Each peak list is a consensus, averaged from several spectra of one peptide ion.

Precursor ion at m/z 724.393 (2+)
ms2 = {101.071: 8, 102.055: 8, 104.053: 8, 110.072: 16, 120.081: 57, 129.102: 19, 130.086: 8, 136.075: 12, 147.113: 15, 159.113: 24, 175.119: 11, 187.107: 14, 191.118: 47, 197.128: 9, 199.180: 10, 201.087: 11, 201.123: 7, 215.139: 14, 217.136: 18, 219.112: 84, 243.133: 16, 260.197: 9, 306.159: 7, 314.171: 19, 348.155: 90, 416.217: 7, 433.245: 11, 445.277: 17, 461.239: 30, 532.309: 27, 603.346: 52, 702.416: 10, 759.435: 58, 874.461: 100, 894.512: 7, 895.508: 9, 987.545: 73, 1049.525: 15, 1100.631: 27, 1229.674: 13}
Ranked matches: {"FAELLDGVASGQLK": "99%"}
Modifications: none
Share of listed intensity explained: 82%
From protein: 6-phospho-beta-glucosidase (chbF, P17411)
Protein's organism: Escherichia coli
Annotated peaks:
874.461  y9
348.155  b3
219.112  b2
987.545  y10
759.435  y8
120.081  imm(F)
603.346  y6
191.118  a2
461.239  b4
532.309  y5
1100.631  y11
129.102  y1-18
314.171  int. AEL
445.277  y4
243.133  int. EL
147.113  y1
215.139  int. EL-28
1229.674  y12
201.087  int. AE
433.245  a4
702.416  y7
260.197  y2
102.055  imm(E)
130.086  y1-17
101.071  imm(Q)

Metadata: The sample under study is from Escherichia coli. MS/MS fragmentation: HCD.